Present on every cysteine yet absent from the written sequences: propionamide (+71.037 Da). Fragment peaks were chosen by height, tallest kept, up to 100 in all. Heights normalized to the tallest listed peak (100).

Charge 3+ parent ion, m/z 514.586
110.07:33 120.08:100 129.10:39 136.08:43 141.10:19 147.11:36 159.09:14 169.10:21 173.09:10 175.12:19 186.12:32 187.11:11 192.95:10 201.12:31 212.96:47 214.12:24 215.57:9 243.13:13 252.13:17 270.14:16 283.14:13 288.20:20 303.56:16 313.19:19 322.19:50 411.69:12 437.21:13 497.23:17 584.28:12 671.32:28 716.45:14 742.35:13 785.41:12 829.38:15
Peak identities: 175.12 (y1 +R), 322.19 (y2 +F), 437.21 (y3 +D), 584.28 (y4 +F), 671.32 (y5 +S), 742.35 (y6 +A), 829.38 (y7 +S), 214.12 (b2 +NV), 313.19 (b3 +V), 186.12 (a2), 141.10 (internal-PA-CO), 169.10 (internal-PA), 173.09 (internal-AT), 252.13 (internal-PAT-H2O), 270.14 (internal-PAT), 120.08 (imm(F))
Best match: NVVPATMSASFDFR (secure)
Formula: C68H104N18O21S | Intensity explained: 51% | Cleavages seen: 9 of 13 | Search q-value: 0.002 | Source protein: N-acyl-aliphatic-L-amino acid amidohydrolase (ACY1, F1MR63) | Species: Bos taurus | Peptide ends: one end was not made by the enzyme | Order taken from the database: N1-V2, P4-M7

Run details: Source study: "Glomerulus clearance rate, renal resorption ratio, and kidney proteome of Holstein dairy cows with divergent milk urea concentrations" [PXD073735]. Source organism: Bos taurus. enzyme=trypsin. What were the spectra measured on? Q Exactive HF.